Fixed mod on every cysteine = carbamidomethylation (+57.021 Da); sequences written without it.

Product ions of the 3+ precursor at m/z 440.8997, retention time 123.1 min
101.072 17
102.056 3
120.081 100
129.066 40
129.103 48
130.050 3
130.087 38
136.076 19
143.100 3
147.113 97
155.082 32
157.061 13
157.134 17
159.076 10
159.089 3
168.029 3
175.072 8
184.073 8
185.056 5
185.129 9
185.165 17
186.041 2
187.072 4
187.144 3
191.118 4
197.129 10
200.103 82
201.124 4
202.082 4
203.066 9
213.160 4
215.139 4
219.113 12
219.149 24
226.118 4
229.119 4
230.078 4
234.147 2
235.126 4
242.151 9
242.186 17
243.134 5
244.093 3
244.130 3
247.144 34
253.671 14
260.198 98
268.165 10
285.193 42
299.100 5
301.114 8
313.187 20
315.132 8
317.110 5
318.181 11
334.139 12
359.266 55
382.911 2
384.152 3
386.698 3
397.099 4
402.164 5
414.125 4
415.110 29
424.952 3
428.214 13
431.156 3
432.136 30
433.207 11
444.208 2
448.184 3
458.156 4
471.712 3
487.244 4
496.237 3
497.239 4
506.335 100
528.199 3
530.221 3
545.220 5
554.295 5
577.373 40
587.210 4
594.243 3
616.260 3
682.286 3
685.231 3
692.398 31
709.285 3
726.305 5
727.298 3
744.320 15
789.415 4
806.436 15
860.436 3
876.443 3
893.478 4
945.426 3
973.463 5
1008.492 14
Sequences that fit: {"AGALN[Deamidated]SNDAFVLK": "99%"}
Mods: deamidation on N5
Formula: C58H93N15O20
Calculated monoisotopic mass: 1319.6721 Da
Protein's organism: Homo sapiens
Measured neutral mass: 1319.677 Da
Fragment assignments:
* 147.11 = y1
* 260.20 = y2
* 359.27 = y3
* 506.34 = y4
* 253.67 = y4++
* 577.37 = y5
* 692.40 = y6
* 806.44 = y7
* 893.48 = y8
* 1008.49 = y9
* 129.07 = b2
* 200.10 = b3
* 313.19 = b4
* 428.21 = b5
* 744.32 = b8
* 129.10 = y1-H2O
* 130.09 = y1-NH3
* 242.19 = y2-H2O
* 789.42 = y7-NH3
* 876.44 = y8-NH3
* 496.24 = y9-NH3++
* 497.24 = b6-H2O
* 726.31 = b8-H2O
* 727.30 = b8-NH3
* 101.07 = a2
* 285.19 = a4
* 157.13 = AL-CO internal
* 159.08 = DA-CO internal
* 175.07 = N[Deamidated]S-CO internal
* 184.07 = SN-H2O internal
* 185.06 = N[Deamidated]S-H2O internal
* 185.13 = AL internal
* 185.17 = VL-CO internal
* 187.07 = DA internal
* 191.12 = AF-CO internal
* 201.12 = LN[Deamidated]-CO internal
* 202.08 = SN internal
* 203.07 = N[Deamidated]S internal
* 213.16 = VL internal
* 219.11 = AF internal
* 219.15 = FV-CO internal
* 229.12 = LN[Deamidated] internal
* 230.08 = ND internal
* 242.15 = GAL internal
* 247.14 = FV internal
* 299.10 = N[Deamidated]SN-H2O internal
* 301.11 = NDA internal
* 317.11 = N[Deamidated]SN internal
* 318.18 = AFV internal
* 334.14 = DAF internal
* 432.14 = N[Deamidated]SND internal
* 433.21 = DAFV internal
* 448.18 = NDAF internal
* 120.08 = imm. F

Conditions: Source organism: Homo sapiens. Cleaved with trypsin. Fragmentation: HCD.